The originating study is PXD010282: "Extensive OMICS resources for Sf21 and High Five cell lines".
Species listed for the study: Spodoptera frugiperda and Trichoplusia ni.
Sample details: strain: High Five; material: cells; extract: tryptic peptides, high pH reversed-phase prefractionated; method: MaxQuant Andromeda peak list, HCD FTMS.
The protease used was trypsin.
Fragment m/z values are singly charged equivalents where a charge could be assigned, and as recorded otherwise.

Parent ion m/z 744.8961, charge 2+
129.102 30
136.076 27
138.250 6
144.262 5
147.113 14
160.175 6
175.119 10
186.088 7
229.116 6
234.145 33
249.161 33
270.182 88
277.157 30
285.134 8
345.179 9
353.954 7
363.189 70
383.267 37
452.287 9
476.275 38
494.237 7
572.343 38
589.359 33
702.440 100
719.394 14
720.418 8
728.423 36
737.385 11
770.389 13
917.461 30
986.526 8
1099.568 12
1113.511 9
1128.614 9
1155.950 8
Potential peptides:
1. YLLNHEFPLQSK (prob. 0.99)
Modifications: none | Elemental formula: C70H105N17O19 | Error: +0.3 ppm | Cleavages seen: 6 of 11 | Residues whose order the peaks leave open: Y1-L2, N4-E6, P8-Q10
Peak assignments:
  129.10 y(1)-H2O
  136.08 Imm-Y
  147.11 y(1)
  234.15 y(2)
  249.16 a(2)
  277.16 b(2)
  345.18 y(3)-NH3
  494.24 internal LNHE
  572.34 y(5)
  770.39 b(6)
  917.46 b(7)
  1099.57 y(9)